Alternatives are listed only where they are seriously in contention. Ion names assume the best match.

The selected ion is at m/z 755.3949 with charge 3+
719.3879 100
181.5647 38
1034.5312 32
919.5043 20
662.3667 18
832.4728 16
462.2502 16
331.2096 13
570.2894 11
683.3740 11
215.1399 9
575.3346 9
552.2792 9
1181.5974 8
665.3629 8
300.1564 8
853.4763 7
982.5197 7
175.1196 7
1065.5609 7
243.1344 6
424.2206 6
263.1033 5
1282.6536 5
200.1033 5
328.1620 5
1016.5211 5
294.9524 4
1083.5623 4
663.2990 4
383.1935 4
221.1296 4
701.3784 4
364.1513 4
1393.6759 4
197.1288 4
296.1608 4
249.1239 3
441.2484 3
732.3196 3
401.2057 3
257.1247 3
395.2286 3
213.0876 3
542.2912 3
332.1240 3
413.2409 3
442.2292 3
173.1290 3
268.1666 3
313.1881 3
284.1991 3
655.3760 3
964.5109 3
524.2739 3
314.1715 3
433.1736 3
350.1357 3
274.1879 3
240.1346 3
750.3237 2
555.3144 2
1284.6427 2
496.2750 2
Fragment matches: 175.1196 (y1), 274.1879 (y2), 331.2096 (y3), 462.2502 (y4), 575.3346 (y5), 662.3667 (y6), 719.3879 (y7), 832.4728 (y8), 919.5043 (y9), 1034.5312 (y10), 1181.5974 (y11), 1282.6536 (y12), 243.1344 (b2), 314.1715 (b3), 442.2292 (b4), 570.2894 (b5), 683.3740 (b6), 853.4763 (b7), 982.5197 (b8), 1083.5623 (b9), 542.2912 (b9^2+), 701.3784 (y7-H2O), 1016.5211 (y10-H2O), 1393.6759 (y13-H2O), 296.1608 (b3-H2O), 424.2206 (b4-H2O), 552.2792 (b5-H2O), 665.3629 (b6-H2O), 964.5109 (b8-H2O), 1065.5609 (b9-H2O), 215.1399 (a2), 655.3760 (a6), 200.1033 (internal AQ), 221.1296 (internal TF-CO), 249.1239 (internal TF), 257.1247 (internal QQ), 263.1033 (internal FD), 284.1991 (internal IK(+42.01)), 300.1564 (internal K(+42.01)E), 313.1881 (internal LAQ), 328.1620 (internal AQQ), 332.1240 (internal FDS-H2O), 350.1357 (internal FDS), 364.1513 (internal TFD), 383.1935 (internal K(+42.01)ET-H2O), 395.2286 (internal IK(+42.01)E-H2O), 401.2057 (internal K(+42.01)ET), 413.2409 (internal IK(+42.01)E), 441.2484 (internal LAQQ)
Best match: ELAQQIK(+42.01)ETFDSLGSLMGVR
Confidence in the match: firm
Error: +4.9 ppm; Matched intensity: 84%; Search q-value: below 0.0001; Protein match: ATP-dependent rRNA helicase RRP3 (RRP3, P38712); Position in protein: 160-179; Organism: Saccharomyces cerevisiae; Neutral mass: 2263.163 Da

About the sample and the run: This sample is of Saccharomyces cerevisiae origin. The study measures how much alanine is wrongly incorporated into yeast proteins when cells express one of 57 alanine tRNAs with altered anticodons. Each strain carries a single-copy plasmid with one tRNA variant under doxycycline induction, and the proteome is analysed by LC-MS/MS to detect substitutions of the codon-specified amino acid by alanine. Digestion protease: trypsin. Peptides were fragmented with HCD and the spectra were recorded on Orbitrap Eclipse.